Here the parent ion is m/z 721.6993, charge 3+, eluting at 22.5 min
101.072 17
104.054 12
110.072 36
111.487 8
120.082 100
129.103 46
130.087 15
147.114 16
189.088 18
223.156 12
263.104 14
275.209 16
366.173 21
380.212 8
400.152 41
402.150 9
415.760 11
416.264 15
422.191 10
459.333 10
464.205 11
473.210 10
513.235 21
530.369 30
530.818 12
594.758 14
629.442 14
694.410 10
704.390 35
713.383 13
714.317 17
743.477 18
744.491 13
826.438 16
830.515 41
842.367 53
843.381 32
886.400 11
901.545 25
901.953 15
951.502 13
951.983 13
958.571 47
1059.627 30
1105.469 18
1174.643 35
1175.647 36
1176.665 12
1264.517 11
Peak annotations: 147.114 -> y1, 275.209 -> y2, 459.333 -> y4, 530.369 -> y5, 629.442 -> y6, 743.477 -> y7, 830.515 -> y8, 415.760 -> y8^2+, 901.545 -> y9, 958.571 -> y10, 1059.627 -> y11, 1174.643 -> y12, 400.152 -> b3, 513.235 -> b4, 714.317 -> b6, 842.367 -> b7, 129.103 -> y1-H2O, 130.087 -> y1-NH3, 594.758 -> b10-NH3^2+, 263.104 -> int(FD), 101.072 -> immonium Q, 104.054 -> immonium M, 110.072 -> immonium H, 120.082 -> immonium F, 1175.647 -> y12 isotope
Possible peptides:
1. MMHISNQFDTGASNVAALKK [0.99]
Calculated mass: 2162.0612 Da | Precursor mass error: +6.8 ppm | Cleavages seen: 15 of 19 | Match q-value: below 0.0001

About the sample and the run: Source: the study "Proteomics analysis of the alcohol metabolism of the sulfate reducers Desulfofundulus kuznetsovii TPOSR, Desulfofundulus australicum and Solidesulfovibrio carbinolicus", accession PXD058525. Conditions of this sample: material: cells; genotype: wild type; treatment: electron donor: ethanol; dose: 20 mM; medium: sulfate basal medium with cobalt and vitamin B12; time: mid-exponential phase. Protease for the digest: trypsin. The mass spectrometer used was Orbitrap Exploris 480, with HCD as the fragmentation method.